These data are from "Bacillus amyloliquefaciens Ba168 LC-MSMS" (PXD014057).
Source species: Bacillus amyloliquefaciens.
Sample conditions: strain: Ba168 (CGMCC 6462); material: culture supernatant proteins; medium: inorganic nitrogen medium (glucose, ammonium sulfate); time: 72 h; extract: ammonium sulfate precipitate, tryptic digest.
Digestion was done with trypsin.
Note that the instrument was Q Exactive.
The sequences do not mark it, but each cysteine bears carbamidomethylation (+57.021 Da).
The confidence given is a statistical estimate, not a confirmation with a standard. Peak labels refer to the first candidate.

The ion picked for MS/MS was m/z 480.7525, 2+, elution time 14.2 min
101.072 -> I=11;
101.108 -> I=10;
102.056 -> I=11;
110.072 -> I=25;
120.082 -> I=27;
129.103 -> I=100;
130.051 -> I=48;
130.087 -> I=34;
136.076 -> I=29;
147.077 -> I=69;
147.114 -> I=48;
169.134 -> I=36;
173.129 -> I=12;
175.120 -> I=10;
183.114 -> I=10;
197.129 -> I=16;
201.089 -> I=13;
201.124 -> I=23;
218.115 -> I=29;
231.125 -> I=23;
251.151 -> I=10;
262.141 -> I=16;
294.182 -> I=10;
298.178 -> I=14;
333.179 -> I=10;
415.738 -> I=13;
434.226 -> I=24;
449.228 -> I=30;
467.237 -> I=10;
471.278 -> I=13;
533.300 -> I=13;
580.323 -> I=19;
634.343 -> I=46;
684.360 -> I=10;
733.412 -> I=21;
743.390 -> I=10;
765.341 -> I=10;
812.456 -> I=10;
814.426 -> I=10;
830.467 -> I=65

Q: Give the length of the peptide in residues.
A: Number of residues: 8.

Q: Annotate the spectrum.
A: 101.072 is Imm-Q, 101.108 is Imm-K, 110.072 is Imm-H, 130.051 is y(1)-17, 136.076 is Imm-Y, 147.077 is y(1), 201.089 is y(2)-17, 218.115 is y(2), 449.228 is b(4)-18, 467.237 is b(4), 580.323 is b(5), 743.390 is b(6), 814.426 is b(7)

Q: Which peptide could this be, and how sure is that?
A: SNKHIYAQ [0.90]

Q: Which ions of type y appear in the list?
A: y1 and y2.

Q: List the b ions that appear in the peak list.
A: b4, b5, b6 and b7.

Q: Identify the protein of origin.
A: Large ribosomal subunit protein uL18 (rplR, F5HRK0), residues 36 to 43.

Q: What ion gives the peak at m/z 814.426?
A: The peak at m/z 814.426 is b(7): the first 7 residues (SNKHIYA), charge 1+.